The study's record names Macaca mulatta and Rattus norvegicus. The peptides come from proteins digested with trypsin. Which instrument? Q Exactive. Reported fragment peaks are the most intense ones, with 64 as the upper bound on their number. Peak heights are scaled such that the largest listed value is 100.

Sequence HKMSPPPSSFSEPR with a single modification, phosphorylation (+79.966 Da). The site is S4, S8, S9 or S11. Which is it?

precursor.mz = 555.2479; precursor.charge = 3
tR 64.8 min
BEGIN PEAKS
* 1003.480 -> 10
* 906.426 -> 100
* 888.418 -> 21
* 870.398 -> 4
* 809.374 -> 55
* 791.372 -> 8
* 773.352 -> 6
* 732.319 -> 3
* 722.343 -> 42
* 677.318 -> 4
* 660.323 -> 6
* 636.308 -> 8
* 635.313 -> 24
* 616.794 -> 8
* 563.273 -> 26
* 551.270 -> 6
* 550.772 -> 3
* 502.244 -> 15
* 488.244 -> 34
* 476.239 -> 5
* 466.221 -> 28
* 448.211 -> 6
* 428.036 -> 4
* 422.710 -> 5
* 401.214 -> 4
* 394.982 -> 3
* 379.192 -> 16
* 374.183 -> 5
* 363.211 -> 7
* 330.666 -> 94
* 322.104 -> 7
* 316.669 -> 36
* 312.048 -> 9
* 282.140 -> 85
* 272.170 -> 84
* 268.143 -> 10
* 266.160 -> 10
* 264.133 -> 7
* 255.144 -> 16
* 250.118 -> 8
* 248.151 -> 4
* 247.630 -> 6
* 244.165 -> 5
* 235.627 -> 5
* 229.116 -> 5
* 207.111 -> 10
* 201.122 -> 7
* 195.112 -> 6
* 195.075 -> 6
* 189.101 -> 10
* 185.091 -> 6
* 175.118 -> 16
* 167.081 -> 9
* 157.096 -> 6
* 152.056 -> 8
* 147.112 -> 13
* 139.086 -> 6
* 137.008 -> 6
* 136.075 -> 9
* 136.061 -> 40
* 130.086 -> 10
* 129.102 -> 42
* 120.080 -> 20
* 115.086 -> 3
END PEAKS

site: S4 | peptide: HKMS[+79.9663]PPPSSFSEPR. Compatible with y9 2+ at 502.244, y7 at 809.374 and y8 at 906.426: S4. Not compatible: S8. Modification at S4 explains y6 at 722.343, y7 at 809.374 and y8 at 906.426; modification at S9 does not. y6 at 722.343, y7 at 809.374 and y8 at 906.426: consistent with S4, not with S11.

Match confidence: 0.99
Peaks accounted for: immonium F 120.080 | internal PS-CO 157.096 | internal PS-H2O 167.081 | y1 175.118 | internal PS 185.091 | internal PP 195.112 | b2-H2O 248.151 | y2-NH3 255.144 | b2 266.160 | y2 272.170 | b5-H3PO4 2+ 282.140 | b6-H3PO4 2+ 330.666 | b3-H2O 379.192 | y3 401.214 | b8-H3PO4 2+ 422.710 | b4-H3PO4 466.221 | y4 488.244 | y9 2+ 502.244 | y10 2+ 550.772 | b5-H3PO4 563.273 | y5 635.313 | b6-H3PO4 660.323 | y6 722.343 | y7 809.374 | y8-H2O 888.418 | y8 906.426 | y9 1003.480